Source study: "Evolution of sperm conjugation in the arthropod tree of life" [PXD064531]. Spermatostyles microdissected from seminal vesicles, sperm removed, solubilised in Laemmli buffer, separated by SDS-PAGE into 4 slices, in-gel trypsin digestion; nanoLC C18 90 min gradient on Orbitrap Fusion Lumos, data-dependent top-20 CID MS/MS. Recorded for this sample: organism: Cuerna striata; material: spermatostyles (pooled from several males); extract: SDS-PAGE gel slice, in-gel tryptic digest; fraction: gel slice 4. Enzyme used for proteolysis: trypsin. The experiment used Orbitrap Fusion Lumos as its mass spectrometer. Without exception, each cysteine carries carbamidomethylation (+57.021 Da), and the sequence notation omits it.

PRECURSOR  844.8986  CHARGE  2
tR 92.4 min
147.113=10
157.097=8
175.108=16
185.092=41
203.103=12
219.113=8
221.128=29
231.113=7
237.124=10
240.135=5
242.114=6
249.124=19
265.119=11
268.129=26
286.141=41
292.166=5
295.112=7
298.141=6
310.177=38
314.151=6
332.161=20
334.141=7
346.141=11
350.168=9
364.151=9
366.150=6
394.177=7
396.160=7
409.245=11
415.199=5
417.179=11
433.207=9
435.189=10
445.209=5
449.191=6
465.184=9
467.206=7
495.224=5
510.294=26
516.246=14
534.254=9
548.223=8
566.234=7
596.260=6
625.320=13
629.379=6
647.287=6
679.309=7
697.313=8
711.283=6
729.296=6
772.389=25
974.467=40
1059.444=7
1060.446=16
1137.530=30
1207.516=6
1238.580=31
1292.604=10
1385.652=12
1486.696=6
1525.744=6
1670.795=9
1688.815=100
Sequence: TTTFTYMAFDTVYK (almost certain)
Mods: none | Calculated mass: 1687.7804 Da | Precursor mass error: +1.4 ppm | Protein match: Mitochondrial fission process protein 1 (g.19534, A0A1B6EPE1) | Order taken from the database: M7-A8
Annotated peaks: {"b3-H2O": 286.141, "b2-H2O": 185.092, "y8": 974.467, "y2": 310.177, "y10": 1238.580, "y9": 1137.530, "TF-CO internal": 221.128, "y4": 510.294, "y6": 772.389, "TF internal": 249.124, "a2": 175.108, "y5": 625.320, "b2": 203.103, "y11": 1385.652, "y3": 409.245, "TY internal": 265.119, "FDT-H2O internal": 346.141, "y1": 147.113, "AFDT internal": 435.189, "TY-CO internal": 237.124, "b5-H2O": 534.254, "FDT internal": 364.151, "b4-H2O": 433.207, "MAFD internal": 465.184, "AF internal": 219.113, "b6-H2O": 697.313, "YM internal": 295.112, "AFD internal": 334.141, "TYM internal": 396.160, "TF-H2O internal": 231.113, "YMA internal": 366.150, "y12": 1486.696, "y2-H2O": 292.166}